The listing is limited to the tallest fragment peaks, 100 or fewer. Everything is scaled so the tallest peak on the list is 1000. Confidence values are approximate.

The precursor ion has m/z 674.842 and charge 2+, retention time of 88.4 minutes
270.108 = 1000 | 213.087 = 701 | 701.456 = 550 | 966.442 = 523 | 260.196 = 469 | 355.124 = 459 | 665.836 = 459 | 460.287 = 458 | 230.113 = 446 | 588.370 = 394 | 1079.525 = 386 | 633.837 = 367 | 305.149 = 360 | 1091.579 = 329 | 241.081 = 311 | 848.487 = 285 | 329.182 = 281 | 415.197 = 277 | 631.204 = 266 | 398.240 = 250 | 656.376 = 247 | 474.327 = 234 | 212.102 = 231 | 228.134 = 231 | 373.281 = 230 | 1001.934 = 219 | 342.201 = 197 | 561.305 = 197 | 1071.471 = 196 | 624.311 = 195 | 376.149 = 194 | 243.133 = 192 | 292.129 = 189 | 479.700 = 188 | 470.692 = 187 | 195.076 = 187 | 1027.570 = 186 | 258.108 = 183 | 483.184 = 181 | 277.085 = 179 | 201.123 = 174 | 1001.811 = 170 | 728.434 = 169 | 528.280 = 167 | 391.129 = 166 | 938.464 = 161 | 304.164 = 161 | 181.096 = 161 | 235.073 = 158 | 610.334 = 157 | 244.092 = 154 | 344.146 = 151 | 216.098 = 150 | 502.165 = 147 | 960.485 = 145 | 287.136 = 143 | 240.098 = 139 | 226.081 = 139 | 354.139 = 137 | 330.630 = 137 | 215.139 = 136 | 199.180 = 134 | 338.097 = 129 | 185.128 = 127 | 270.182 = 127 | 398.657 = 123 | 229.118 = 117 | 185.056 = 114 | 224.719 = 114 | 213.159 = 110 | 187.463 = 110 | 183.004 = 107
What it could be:
1. QENEM(ox)LNTLIK - 99%
Modifications: oxidation on M5 | Explained intensity: 34% | Bonds covered: 7 of 10 | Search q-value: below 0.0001 | Protein: Vitamin B12-dependent ribonucleotide reductase (CT0578, Q8KEV4) | Location: 292-302 | Organism: Chlorobaculum tepidum | Observed mass: 1347.669 Da
Ions assigned:
y6: 701.456
y2: 260.196
b3-17: 355.124
precursor-18^2: 665.836
a2: 230.113
y5: 588.370
y9: 1091.579
b2-17: 241.081
y7: 848.487
internal-LNT: 329.182
b5-17: 631.204
y4: 474.327
y3: 373.281
b9-18: 1071.471
y9-64: 1027.570
b2: 258.108
b4-18: 483.184
internal-NEM(ox): 391.129
b2-18: 240.098
b3-18: 354.139

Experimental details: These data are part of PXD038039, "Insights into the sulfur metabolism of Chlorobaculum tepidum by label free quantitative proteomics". Sampled organism(s): Chlorobaculum tepidum TLS. Digestion: trypsin. MS2 fragmentation method: HCD.